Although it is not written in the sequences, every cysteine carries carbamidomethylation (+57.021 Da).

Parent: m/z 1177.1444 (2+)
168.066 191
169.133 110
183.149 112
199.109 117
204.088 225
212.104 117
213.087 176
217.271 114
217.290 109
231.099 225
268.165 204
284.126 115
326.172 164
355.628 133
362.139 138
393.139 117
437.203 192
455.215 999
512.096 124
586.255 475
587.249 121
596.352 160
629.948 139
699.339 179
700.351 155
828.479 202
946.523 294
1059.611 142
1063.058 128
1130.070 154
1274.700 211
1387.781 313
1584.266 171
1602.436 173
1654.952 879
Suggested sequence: [Gln->pyro-Glu]-QITEMLPGILSQLGTEGLTQLK
Probability correct: 0.90
Close rivals: nothing close
Mods: cyclisation to pyroglutamate on the N-terminus | Formula: C104H177N25O34S | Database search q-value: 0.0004 | Measured neutral mass: 2352.274 Da
Assignments: int TE-H2O (213.087) | int TE (231.099) | int LPG (268.165) | b3 (326.172) | int TEM (362.139) | b4-H2O (437.203) | b4 (455.215) | b5 (586.255) | b6 (699.339) | y9 (946.523) | y10 (1059.611) | y12 (1274.700) | y13 (1387.781) | y16 (1654.952)

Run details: Peptides were produced with trypsin as the protease. The measurements were made on Q Exactive HF.